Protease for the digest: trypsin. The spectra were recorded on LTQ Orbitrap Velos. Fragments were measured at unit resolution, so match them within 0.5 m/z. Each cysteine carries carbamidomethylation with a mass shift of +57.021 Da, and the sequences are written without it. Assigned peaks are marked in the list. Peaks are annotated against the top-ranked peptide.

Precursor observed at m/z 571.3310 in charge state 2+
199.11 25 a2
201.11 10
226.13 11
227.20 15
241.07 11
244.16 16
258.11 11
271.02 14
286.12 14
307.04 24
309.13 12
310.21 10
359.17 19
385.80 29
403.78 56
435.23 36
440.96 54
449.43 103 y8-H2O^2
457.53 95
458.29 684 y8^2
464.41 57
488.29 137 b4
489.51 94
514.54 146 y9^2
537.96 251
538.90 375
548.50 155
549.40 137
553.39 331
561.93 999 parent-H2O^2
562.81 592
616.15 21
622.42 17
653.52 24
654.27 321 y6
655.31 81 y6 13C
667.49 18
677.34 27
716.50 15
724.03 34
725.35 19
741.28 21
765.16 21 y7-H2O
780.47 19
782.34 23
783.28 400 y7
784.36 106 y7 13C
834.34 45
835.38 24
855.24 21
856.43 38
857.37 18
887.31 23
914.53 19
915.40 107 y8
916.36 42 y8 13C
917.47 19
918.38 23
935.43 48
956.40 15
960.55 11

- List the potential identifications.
  LLK[Label:2H(4)]EGSSNQR[Label:13C(6)]
Confidence: probable, 95%

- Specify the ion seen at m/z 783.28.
  Ion: y7. m/z: 783.28. Corresponds to the last 7 residues (EGSSNQR), charge 1+.